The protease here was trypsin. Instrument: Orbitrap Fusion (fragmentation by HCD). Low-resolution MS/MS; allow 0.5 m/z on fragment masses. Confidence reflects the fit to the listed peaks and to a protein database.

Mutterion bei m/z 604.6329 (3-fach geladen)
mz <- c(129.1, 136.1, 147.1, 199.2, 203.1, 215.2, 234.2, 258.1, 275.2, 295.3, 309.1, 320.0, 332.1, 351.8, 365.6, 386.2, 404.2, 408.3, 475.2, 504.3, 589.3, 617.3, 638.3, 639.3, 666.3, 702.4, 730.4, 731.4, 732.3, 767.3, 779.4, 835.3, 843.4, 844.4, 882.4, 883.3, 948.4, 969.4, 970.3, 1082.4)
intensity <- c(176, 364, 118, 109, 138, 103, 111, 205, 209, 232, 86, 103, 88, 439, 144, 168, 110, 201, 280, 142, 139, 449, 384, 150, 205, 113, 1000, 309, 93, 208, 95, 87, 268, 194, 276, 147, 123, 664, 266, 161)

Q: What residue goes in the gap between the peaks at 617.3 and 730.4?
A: Gap 113.1: leucine or isoleucine (L/I), residue mass 113.1.

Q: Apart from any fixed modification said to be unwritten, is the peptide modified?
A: Yes. To report: oxidation on M2.

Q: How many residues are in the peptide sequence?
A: 15 residues in total.

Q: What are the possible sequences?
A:
1) AM(ox)RELLLSDEYAEQK, probability 99%

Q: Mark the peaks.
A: 147.1 is y_1, 275.2 is y_2, 404.2 is y_3, 475.2 is y_4, 638.3 is y_5, 767.3 is y_6, 882.4 is y_7, 969.4 is y_8, 1082.4 is y_9, 504.3 is b_4, 617.3 is b_5, 309.1 is b_5(2+), 730.4 is b_6, 365.6 is b_6(2+), 843.4 is b_7, 258.1 is y_2-17, 386.2 is y_3-18, 702.4 is a_6, 589.3 is a_5 or y_10-18(2+), 136.1 is Imm-Y, 639.3 is y_5 M+1, 731.4 is b_6 M+1, 883.3 is y_7 M+1, 970.3 is y_8 M+1

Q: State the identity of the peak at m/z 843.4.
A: m/z 843.4 is b_7: the first 7 residues (AMRELLL), charge 1+.